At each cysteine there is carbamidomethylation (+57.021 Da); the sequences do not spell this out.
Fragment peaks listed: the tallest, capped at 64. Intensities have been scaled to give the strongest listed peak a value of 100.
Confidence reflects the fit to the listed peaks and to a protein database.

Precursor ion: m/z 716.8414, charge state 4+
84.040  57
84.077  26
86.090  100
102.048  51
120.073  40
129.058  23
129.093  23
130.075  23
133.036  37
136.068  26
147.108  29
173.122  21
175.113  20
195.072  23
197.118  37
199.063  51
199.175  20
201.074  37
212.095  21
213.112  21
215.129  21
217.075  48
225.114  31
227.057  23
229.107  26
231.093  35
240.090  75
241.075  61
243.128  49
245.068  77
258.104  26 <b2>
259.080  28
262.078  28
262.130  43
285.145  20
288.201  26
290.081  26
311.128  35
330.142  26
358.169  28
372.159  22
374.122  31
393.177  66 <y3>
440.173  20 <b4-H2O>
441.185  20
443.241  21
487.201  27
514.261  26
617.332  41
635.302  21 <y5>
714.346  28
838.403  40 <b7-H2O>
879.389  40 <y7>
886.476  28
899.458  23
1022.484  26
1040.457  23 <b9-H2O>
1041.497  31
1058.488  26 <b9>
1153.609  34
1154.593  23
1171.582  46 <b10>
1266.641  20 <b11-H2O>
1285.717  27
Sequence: EQAEELRN[Deamidated]SLIEAVCELDEELMDK
Probability correct: 25%
Neutral mass: 2863.336 Da

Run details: The sample was obtained from Bacillus subtilis. Enzyme used for proteolysis: trypsin. Data acquired on TripleTOF 5600.